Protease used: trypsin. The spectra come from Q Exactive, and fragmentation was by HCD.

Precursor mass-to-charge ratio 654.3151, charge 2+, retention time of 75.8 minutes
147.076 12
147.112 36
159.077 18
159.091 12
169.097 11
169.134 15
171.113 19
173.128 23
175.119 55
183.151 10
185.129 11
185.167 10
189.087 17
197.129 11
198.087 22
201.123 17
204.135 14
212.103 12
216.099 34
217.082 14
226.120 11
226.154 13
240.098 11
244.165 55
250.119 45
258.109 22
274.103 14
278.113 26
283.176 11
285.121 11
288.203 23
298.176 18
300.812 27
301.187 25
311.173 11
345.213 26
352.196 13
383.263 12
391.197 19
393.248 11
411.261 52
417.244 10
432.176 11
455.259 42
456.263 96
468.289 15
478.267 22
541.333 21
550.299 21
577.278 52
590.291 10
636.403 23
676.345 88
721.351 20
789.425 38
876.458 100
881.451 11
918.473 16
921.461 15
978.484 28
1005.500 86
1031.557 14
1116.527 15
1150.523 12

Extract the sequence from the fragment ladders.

The 2+ precursor at m/z 654.3151 corresponds to a neutral mass of 1306.616 Da.

The y-ion series, read from the C-terminus, with a start of 19.018 (water plus a proton):
y1 175.119: +156.101 = R
y2 288.203: +113.084 = L/I
y3 417.244: +129.041 = E
y4 577.278: +160.034 = C(+57.02)
y5 676.345: +99.067 = V
y6 789.425: +113.080 = L/I
y7 876.458: +87.033 = S
y8 1005.500: +129.042 = E
Final y -> MH+: 302.12 = a stretch that the mass alone does not identify

Partial sequence: [302.12]ESLVC[Carbamidomethyl]ELR. Read L as L or I.

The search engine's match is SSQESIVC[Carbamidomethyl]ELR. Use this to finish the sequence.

Gap 302.12 -> SSQ (302.123)
Its calculated mass is 1306.619 Da, and the precursor gives 1306.616.

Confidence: 99%
Peak identities: a(2) = 147.076, y(1) = 175.119, b(3)-H2O = 285.121, y(2) = 288.203, y(3) = 417.244, b(4) = 432.176, y(4) = 577.278, y(5) = 676.345, y(6) = 789.425, y(7) = 876.458, y(8) = 1005.500, y(9)-NH3 = 1116.527